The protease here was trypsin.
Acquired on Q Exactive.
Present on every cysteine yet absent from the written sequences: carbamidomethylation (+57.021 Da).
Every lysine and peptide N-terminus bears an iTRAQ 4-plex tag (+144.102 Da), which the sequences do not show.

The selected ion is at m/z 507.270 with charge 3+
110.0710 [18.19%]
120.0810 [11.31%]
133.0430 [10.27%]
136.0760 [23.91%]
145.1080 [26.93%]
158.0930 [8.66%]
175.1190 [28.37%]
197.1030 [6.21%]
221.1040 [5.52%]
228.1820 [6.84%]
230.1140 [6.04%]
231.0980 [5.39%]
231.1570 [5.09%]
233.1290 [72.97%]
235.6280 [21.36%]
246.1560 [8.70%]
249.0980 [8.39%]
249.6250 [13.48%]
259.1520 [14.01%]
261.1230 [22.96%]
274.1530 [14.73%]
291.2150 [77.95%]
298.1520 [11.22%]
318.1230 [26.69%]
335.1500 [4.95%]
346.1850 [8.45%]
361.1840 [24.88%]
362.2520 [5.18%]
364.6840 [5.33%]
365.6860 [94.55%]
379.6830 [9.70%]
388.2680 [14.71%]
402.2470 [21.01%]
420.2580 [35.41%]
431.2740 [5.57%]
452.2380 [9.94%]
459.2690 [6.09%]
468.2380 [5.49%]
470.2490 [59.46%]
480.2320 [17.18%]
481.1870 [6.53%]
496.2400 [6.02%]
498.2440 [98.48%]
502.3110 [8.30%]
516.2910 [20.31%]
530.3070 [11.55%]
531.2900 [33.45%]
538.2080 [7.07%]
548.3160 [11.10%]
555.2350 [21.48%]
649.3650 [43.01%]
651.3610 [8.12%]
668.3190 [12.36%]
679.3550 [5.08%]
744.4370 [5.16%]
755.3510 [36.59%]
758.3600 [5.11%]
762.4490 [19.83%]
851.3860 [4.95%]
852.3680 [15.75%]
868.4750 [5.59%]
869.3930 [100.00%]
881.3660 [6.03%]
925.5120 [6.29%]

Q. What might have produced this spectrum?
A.
1. ESHPYLTQEK, 0.99

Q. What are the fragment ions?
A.
291.2150 y1
420.2580 y2
548.3160 y3
649.3650 y4
762.4490 y5
925.5120 y6
274.1530 b1
361.1840 b2
498.2440 b3
249.6250 b3²⁺
298.1520 b4²⁺
758.3600 b5
379.6830 b5²⁺
402.2470 y2-H2O
530.3070 y3-H2O
531.2900 y3-NH3
744.4370 y5-H2O
480.2320 b3-H2O
246.1560 a1
470.2490 a3
230.1140 int(TQ)
233.1290 int(PY-CO)
261.1230 int(PY)
110.0710 imm. H
136.0760 imm. Y
145.1080 intact tag

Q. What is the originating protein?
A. Aldo-keto reductase family 1 member B7 (Akr1b7, P21300), residues 186 to 195.

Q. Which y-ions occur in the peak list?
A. y1, y2, y3, y4, y5 and y6.